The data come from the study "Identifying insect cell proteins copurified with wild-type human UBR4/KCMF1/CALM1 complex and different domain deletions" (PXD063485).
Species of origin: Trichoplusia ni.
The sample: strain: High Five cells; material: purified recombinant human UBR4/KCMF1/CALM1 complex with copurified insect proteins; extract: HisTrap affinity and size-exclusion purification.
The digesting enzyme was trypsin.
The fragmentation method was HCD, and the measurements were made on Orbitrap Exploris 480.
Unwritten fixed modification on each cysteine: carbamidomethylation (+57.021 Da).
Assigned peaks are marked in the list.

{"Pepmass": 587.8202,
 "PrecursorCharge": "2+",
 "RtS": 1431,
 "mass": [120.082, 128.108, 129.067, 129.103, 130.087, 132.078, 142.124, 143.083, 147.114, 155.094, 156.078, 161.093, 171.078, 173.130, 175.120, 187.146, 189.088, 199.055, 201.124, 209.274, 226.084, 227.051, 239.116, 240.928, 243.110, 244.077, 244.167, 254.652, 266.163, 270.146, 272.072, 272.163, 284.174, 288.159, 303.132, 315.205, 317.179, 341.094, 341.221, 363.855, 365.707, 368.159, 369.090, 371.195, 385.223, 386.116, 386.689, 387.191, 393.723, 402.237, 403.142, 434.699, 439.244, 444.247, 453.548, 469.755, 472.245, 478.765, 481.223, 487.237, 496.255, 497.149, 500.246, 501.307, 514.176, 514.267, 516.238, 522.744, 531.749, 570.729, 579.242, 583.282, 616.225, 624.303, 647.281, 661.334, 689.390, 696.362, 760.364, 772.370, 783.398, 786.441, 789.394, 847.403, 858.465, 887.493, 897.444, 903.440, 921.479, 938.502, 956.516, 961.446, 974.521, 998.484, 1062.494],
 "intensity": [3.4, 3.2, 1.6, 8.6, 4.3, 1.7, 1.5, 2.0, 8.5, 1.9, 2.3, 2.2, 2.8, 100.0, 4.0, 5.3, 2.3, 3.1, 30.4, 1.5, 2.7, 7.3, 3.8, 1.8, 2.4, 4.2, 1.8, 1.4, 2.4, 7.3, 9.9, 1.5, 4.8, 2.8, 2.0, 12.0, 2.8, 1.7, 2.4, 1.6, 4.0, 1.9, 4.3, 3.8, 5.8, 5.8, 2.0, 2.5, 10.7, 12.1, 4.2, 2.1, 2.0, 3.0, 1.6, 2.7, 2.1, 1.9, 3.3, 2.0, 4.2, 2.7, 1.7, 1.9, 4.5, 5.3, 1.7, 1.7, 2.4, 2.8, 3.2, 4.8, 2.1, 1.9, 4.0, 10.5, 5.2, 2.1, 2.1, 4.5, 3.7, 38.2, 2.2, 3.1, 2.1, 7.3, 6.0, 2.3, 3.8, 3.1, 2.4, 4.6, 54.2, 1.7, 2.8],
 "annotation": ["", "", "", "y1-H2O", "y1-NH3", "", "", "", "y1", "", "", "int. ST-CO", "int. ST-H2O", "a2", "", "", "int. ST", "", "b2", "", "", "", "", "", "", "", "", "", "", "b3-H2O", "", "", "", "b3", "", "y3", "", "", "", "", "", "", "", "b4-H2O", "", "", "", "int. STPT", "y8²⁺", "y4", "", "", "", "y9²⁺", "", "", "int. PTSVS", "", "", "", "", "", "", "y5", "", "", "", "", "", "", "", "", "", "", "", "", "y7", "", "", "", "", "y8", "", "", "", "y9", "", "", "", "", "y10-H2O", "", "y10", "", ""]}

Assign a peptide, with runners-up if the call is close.
TVSTPTSVSPAK, 99%

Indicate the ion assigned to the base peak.
At m/z 173.130: a2, corresponding to the first 2 residues (TV), charge 1+, minus CO.